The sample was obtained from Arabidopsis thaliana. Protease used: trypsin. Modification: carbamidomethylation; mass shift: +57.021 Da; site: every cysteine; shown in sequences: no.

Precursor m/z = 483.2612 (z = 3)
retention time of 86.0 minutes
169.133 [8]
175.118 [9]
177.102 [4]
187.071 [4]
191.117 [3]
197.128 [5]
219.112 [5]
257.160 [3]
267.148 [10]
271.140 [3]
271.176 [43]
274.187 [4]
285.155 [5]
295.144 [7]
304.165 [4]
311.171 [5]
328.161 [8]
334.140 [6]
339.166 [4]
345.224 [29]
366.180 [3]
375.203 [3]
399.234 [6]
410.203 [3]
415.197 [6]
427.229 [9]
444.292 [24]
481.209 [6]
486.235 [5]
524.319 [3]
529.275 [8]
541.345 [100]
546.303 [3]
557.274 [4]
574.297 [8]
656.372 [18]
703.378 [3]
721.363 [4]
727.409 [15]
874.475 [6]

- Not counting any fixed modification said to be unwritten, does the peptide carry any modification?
  Negative.

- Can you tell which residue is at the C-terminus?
  Arginine (R)

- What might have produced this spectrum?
  AAQGVFFADPVAVR
Match probability: 0.99

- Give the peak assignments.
  m/z 169.133: PV-28 internal
m/z 175.118: y(1)
m/z 187.071: AD internal
m/z 191.117: FA-28 internal
m/z 197.128: PV internal
m/z 219.112: FA internal
m/z 257.160: y(2)-17
m/z 267.148: FF-28 internal
m/z 271.140: b(3)
m/z 271.176: y(5)(2+)
m/z 274.187: y(2)
m/z 285.155: QGV internal
m/z 295.144: FF internal
m/z 304.165: GVF internal
m/z 328.161: b(4)
m/z 334.140: FAD internal
m/z 345.224: y(3)
m/z 366.180: FFA internal
m/z 399.234: a(5)
m/z 410.203: b(5)-17
m/z 427.229: b(5)
m/z 444.292: y(4)
m/z 481.209: FFAD internal
m/z 524.319: y(5)-17
m/z 541.345: y(5)
m/z 546.303: a(6)
m/z 557.274: b(6)-17
m/z 574.297: b(6)
m/z 656.372: y(6)
m/z 721.363: b(7)
m/z 727.409: y(7)
m/z 874.475: y(8)

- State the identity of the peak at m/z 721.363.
  Peak m/z 721.363 -> b(7): the first 7 residues (AAQGVFF), charge 1+.

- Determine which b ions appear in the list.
  b3, b4, b5, b6 and b7.